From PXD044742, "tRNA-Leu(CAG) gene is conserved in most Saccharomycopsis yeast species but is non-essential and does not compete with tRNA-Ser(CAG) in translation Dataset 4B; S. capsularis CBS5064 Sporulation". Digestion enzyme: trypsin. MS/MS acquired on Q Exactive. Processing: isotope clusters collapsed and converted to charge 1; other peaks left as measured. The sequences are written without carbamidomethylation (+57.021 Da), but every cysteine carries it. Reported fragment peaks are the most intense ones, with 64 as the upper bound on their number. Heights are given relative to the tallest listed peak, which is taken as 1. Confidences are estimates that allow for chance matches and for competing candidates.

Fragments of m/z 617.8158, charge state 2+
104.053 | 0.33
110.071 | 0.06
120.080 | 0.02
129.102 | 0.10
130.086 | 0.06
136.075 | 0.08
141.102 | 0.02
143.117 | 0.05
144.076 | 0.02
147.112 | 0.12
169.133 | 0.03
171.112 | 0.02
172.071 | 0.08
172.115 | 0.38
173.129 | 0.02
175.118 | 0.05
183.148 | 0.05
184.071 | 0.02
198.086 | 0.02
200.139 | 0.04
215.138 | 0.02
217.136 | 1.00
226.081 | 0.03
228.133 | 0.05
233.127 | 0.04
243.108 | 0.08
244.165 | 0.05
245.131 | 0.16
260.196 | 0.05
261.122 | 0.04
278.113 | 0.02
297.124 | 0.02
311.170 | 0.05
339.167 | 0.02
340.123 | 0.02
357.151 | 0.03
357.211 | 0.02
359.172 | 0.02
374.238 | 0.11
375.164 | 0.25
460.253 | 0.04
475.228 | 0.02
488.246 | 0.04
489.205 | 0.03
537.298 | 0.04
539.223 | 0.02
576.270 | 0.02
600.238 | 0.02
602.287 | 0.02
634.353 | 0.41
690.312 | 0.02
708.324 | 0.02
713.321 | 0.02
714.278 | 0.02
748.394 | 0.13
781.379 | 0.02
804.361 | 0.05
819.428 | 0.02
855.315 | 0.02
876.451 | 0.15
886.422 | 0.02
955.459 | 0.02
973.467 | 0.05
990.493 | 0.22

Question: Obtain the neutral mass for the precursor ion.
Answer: Computed: 1233.617 Da. Method: (m/z − 1.00728) × 2.

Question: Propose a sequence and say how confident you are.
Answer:
- MLNGANPYNIK - 99%

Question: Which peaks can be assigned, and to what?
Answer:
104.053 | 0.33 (Imm-M)
110.071 | 0.06 (?)
120.080 | 0.02 (?)
129.102 | 0.10 (y(1)-H2O)
130.086 | 0.06 (y(1)-NH3)
136.075 | 0.08 (Imm-Y)
141.102 | 0.02 (?)
143.117 | 0.05 (?)
144.076 | 0.02 (NG-CO internal)
147.112 | 0.12 (y(1))
169.133 | 0.03 (?)
171.112 | 0.02 (?)
172.071 | 0.08 (NG internal)
172.115 | 0.38 (?)
173.129 | 0.02 (?)
175.118 | 0.05 (?)
183.148 | 0.05 (?)
184.071 | 0.02 (?)
198.086 | 0.02 (?)
200.139 | 0.04 (LN-CO internal)
215.138 | 0.02 (?)
217.136 | 1.00 (a(2))
226.081 | 0.03 (?)
228.133 | 0.05 (LN internal)
233.127 | 0.04 (PY-CO internal)
243.108 | 0.08 (NGA internal)
244.165 | 0.05 (?)
245.131 | 0.16 (b(2))
260.196 | 0.05 (y(2))
261.122 | 0.04 (PY internal)
278.113 | 0.02 (YN internal)
297.124 | 0.02 (?)
311.170 | 0.05 (?)
339.167 | 0.02 (?)
340.123 | 0.02 (?)
357.151 | 0.03 (NGAN internal)
357.211 | 0.02 (y(3)-NH3)
359.172 | 0.02 (b(3))
374.238 | 0.11 (y(3))
375.164 | 0.25 (NPY internal)
460.253 | 0.04 (?)
475.228 | 0.02 (?)
488.246 | 0.04 (PYNI internal)
489.205 | 0.03 (NPYN internal)
537.298 | 0.04 (y(4))
539.223 | 0.02 (?)
576.270 | 0.02 (?)
600.238 | 0.02 (?)
602.287 | 0.02 (?)
634.353 | 0.41 (y(5))
690.312 | 0.02 (?)
708.324 | 0.02 (?)
713.321 | 0.02 (?)
714.278 | 0.02 (?)
748.394 | 0.13 (y(6))
781.379 | 0.02 (?)
804.361 | 0.05 (?)
819.428 | 0.02 (y(7))
855.315 | 0.02 (?)
876.451 | 0.15 (y(8))
886.422 | 0.02 (?)
955.459 | 0.02 (?)
973.467 | 0.05 (y(9)-NH3)
990.493 | 0.22 (y(9))

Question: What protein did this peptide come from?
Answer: Phosphatidyl synthase (DASC09_042110, A0AAV5QQN8, Saccharomycopsis crataegensis), residues 121 to 131.